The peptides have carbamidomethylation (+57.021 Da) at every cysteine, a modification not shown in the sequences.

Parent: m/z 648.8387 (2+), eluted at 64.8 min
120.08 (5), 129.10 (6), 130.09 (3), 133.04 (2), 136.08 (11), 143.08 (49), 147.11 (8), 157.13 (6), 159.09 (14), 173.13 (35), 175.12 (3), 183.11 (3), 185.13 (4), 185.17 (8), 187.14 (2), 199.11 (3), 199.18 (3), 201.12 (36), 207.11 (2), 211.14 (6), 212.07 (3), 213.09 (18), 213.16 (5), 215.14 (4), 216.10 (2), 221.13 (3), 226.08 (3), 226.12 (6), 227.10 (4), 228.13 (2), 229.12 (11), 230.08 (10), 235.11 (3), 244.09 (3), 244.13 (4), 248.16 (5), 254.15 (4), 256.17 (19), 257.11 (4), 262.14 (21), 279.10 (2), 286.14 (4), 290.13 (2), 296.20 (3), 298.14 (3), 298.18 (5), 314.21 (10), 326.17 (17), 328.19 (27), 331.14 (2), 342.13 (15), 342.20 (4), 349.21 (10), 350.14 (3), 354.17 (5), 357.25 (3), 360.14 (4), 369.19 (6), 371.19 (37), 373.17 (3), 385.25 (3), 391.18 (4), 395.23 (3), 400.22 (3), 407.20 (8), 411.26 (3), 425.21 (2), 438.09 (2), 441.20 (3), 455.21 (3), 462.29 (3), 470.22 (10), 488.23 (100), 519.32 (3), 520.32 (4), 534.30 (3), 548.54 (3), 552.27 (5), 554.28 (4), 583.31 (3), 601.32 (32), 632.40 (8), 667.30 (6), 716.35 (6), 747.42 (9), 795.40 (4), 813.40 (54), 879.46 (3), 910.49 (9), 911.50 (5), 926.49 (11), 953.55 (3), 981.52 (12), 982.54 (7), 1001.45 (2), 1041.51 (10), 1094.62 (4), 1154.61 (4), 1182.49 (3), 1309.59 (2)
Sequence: (carb)-VLDLPDLPEDK (almost certain, 99%)
Modifications: carbamylation on the N-terminus | Formula: C57H93N13O21 | Theoretical neutral mass: 1295.6609 Da | Error: +1.5 ppm | Matched intensity: 60% | Backbone bonds with an ion: 10 of 10
Annotated peaks: y1 = 147.11; y2 = 262.14; y3 = 391.18; y4 = 488.23; y5 = 601.32; y6 = 716.35; y7 = 813.40; y7++ = 407.20; y8 = 926.49; y9 = 1041.51; b1 = 143.08; b2 = 256.17; b3 = 371.19; y1-H2O = 129.10; y1-NH3 = 130.09; y2-H2O = 244.13; y3-H2O = 373.17; y4-H2O = 470.22; y5-H2O = 583.31; int PE-CO = 199.11; int LD-CO = 201.12; int LP = 211.14; int PD = 213.09; int PE = 227.10; int LD = 229.12; int DLP = 326.17; int PED = 342.13; int LDL = 342.20; int DLPD = 441.20; int DLPE = 455.21; int PDLPE = 552.27; int PDLPED = 667.30

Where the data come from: Derived from Homo sapiens. Experimental condition: clinical group: histologically normal; time: adult; material: monocytes; extract: basic reversed-phase peptide fractionation; method: basic reversed-phase fractionation, LTQ Orbitrap Elite; fraction: 02. MS/MS fragmentation: HCD.